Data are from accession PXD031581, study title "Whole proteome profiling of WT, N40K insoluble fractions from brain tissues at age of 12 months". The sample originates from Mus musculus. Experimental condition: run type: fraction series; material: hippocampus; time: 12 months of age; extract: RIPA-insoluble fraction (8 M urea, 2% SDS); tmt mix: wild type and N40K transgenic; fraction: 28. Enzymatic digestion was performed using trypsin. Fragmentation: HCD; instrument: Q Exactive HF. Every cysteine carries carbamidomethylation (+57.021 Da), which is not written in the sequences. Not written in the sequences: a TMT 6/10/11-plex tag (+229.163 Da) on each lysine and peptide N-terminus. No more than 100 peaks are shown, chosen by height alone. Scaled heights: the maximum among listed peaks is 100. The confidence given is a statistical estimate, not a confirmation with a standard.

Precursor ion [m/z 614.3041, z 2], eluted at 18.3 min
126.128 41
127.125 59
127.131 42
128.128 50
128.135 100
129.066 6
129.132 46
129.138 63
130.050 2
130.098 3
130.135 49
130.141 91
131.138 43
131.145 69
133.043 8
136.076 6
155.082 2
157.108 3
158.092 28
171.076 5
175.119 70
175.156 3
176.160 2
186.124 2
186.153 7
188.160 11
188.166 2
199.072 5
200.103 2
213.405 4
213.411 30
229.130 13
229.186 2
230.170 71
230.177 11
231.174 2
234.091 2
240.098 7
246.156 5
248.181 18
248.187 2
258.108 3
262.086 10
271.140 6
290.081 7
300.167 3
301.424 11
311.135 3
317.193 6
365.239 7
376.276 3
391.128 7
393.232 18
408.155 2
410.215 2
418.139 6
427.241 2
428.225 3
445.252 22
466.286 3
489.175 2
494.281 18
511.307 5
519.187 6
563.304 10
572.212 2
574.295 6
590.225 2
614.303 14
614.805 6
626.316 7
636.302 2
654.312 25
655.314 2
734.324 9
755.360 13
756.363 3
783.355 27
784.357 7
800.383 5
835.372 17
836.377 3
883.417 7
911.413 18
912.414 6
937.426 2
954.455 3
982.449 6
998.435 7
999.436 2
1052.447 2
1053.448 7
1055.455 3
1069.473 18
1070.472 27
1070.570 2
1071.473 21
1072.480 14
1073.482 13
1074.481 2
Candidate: YTCEQAAR - secure
Theoretical neutral mass: 1226.5917 Da
Mass error: +1.6 ppm
Explained intensity: 81%
Bond coverage: 7 of 7
From protein: Calcium/calmodulin-dependent protein kinase type 1D (Camk1d, Q8BW96)
Protein's organism: Mus musculus
Labelled peaks:
  175.12 y1+
  246.16 y2+
  317.19 y3+
  445.25 y4+
  574.30 y5+
  734.32 y6+
  835.37 y7+
  393.23 b1+
  494.28 b2+
  654.31 b3+
  783.36 b4+
  911.41 b5+
  982.45 b6+
  157.11 y1-H2O+
  158.09 y1-NH3+
  229.13 y2-NH3+
  300.17 y3-NH3+
  427.24 y4-H2O+
  428.23 y4-NH3+
  636.30 b3-H2O+
  365.24 a1+
  466.29 a2+
  626.32 a3+
  755.36 a4+
  883.42 a5+
  954.46 a6+
  614.30 precursor++
  200.10 internal-QA
  234.09 internal-TC-CO
  240.10 internal-EQ-H2O
  258.11 internal-EQ
  262.09 internal-TC
  271.14 internal-QAA
  290.08 internal-CE
  391.13 internal-TCE
  418.14 internal-CEQ
  489.18 internal-CEQA
  519.19 internal-TCEQ
  133.04 immonium C(cam)
  136.08 immonium Y
  230.17 cleaved tag
  126.13 tag reporter
  127.13 tag reporter
  127.13 tag reporter
  128.13 tag reporter
  128.14 tag reporter
  129.13 tag reporter
  129.14 tag reporter
  130.14 tag reporter
  130.14 tag reporter
  131.14 tag reporter
  131.15 tag reporter
  231.17 cleaved tag M+1
  614.81 precursor++ M+1
  655.31 b3+ M+1
  756.36 a4+ M+1
  784.36 b4+ M+1
  836.38 y7+ M+1
  912.41 b5+ M+1